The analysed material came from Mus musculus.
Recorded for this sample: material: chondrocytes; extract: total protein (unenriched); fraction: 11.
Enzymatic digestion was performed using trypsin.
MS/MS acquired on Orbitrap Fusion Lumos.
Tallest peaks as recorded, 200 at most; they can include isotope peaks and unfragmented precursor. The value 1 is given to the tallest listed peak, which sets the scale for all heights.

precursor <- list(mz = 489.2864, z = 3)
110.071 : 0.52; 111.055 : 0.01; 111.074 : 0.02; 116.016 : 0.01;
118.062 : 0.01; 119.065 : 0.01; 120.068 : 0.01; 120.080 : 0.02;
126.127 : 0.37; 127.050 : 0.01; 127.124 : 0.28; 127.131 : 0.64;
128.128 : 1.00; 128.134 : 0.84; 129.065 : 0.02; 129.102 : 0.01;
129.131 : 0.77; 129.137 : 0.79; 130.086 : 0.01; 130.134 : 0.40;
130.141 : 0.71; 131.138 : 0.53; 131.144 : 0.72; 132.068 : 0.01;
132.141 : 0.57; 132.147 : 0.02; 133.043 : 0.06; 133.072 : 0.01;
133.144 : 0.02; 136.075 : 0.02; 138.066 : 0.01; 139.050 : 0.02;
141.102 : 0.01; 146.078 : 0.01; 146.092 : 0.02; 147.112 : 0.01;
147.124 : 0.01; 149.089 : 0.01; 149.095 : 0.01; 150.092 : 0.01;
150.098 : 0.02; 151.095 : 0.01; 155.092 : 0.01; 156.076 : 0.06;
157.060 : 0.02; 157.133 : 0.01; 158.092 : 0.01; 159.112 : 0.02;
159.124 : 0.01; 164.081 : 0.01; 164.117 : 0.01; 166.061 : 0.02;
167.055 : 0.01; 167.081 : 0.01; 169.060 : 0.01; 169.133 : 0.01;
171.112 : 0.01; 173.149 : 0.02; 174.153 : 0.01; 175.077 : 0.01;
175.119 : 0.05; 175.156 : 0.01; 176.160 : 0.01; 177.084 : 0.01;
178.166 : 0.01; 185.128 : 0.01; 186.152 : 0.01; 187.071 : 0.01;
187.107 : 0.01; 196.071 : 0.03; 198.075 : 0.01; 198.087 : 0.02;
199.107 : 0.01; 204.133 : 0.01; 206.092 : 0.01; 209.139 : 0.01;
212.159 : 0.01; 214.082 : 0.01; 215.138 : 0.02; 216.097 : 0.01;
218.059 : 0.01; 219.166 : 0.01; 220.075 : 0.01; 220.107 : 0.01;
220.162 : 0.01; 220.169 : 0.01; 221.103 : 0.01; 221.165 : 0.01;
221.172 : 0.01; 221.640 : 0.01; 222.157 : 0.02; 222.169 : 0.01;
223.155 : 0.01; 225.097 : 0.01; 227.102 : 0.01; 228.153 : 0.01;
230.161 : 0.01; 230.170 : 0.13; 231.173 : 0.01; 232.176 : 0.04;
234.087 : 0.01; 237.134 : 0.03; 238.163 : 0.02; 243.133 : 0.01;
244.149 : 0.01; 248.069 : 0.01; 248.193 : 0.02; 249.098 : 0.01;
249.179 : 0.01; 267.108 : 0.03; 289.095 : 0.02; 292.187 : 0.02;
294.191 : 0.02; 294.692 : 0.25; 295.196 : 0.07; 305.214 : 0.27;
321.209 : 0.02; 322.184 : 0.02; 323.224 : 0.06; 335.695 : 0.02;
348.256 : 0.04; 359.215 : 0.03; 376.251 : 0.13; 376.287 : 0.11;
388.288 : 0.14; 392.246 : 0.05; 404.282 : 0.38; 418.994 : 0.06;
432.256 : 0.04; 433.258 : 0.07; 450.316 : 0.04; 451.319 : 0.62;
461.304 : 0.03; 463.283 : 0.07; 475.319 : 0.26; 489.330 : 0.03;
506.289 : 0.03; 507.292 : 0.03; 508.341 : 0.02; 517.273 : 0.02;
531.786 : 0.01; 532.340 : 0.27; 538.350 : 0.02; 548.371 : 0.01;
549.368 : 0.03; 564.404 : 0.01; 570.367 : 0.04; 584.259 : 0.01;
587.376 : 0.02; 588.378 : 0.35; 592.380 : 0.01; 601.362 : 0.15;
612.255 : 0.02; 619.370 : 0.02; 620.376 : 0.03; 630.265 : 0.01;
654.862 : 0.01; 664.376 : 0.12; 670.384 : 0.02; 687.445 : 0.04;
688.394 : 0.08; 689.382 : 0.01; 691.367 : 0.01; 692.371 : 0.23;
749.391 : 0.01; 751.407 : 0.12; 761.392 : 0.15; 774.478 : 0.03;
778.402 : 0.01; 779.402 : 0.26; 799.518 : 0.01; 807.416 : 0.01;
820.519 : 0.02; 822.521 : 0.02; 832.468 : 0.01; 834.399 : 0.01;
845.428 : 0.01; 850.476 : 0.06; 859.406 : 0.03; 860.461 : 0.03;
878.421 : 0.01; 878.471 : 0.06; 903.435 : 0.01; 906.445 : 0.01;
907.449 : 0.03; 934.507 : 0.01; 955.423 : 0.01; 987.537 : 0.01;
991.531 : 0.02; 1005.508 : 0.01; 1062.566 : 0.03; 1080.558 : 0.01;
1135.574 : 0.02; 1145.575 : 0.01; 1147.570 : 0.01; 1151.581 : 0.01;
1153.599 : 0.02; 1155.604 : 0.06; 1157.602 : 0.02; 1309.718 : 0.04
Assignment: (+304.21)-VAGC(+57.02)SVHK(+304.21)
Conf.: almost certain
PTMs: a TMTpro tag on the N-terminus, carbamidomethylation on C4 and a TMTpro tag on K8; Elemental formula: C51[13C]14H110N14[15N]4O17S; Calculated monoisotopic mass: 1464.8368 Da; Mass error: +0.4 ppm; Matched intensity: 80%; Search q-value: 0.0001; Protein: RNA-binding protein Raly (Raly, Q64012); Protein positions: 48-55; Species: Mus musculus; Observed mass: 1464.837 Da; Order not shown by the fragments: none
Peak identities:
| m/z | ion |
|---|---|
| 110.071 | H immonium |
| 111.074 | H immonium iso1 |
| 126.127 | reporter |
| 127.124 | reporter |
| 127.131 | reporter |
| 128.128 | reporter |
| 128.134 | reporter |
| 129.065 | internal AG |
| 129.131 | reporter |
| 129.137 | reporter |
| 130.134 | reporter |
| 130.141 | reporter |
| 131.138 | reporter |
| 131.144 | reporter |
| 132.141 | reporter |
| 132.147 | reporter |
| 133.043 | C(cam) immonium |
| 133.144 | reporter |
| 159.112 | internal SV-CO |
| 187.107 | internal SV |
| 209.139 | internal VH-CO |
| 218.059 | internal GC(+57.02) |
| 220.075 | internal C(+57.02)S-CO |
| 237.134 | internal VH |
| 248.069 | internal C(+57.02)S |
| 289.095 | internal AGC(+57.02) |
| 294.692 | y2²⁺ |
| 295.196 | y2²⁺ iso1 |
| 305.214 | cleaved tag |
| 376.287 | a1 |
| 404.282 | b1 |
| 451.319 | y1 |
| 475.319 | b2 |
| 531.786 | y7²⁺ |
| 532.340 | b3 |
| 570.367 | y2-H2O |
| 588.378 | y2 |
| 664.376 | a4 |
| 687.445 | y3 |
| 692.371 | b4 |
| 751.407 | a5 |
| 761.392 | b5-H2O |
| 774.478 | y4 |
| 779.402 | b5 |
| 850.476 | a6 |
| 860.461 | b6-H2O |
| 878.471 | b6 |
| 934.507 | y5 |
| 991.531 | y6 |
| 1062.566 | y7 |